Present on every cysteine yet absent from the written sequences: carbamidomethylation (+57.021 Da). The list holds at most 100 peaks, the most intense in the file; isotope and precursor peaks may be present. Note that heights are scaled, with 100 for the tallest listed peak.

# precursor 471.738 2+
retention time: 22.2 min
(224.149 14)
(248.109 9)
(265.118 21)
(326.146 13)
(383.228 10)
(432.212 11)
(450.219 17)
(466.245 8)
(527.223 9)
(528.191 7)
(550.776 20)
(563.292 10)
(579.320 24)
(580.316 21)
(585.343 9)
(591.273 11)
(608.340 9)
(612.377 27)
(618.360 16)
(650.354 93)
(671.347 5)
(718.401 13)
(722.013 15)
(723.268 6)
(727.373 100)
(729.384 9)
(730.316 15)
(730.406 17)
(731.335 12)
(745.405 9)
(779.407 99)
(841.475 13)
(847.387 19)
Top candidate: YEALYQR
Chance of being right: 98%
Close rivals: none in contention
Modified residues: none
Elemental formula: C43H63N11O13
Backbone bonds with an ion: 4 of 6
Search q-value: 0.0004
Protein's organism: Flavobacterium johnsoniae
Measured neutral mass: 941.461 Da
Peak annotations:
y3 466.245
y4 579.320
y5 650.354
y6 779.407
a2 265.118

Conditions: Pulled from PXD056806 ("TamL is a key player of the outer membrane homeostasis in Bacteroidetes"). Species of origin: Flavobacterium johnsoniae. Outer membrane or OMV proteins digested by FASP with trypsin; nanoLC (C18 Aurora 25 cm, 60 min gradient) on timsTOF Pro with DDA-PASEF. Digestion protease: trypsin. Instrument | timsTOF Pro.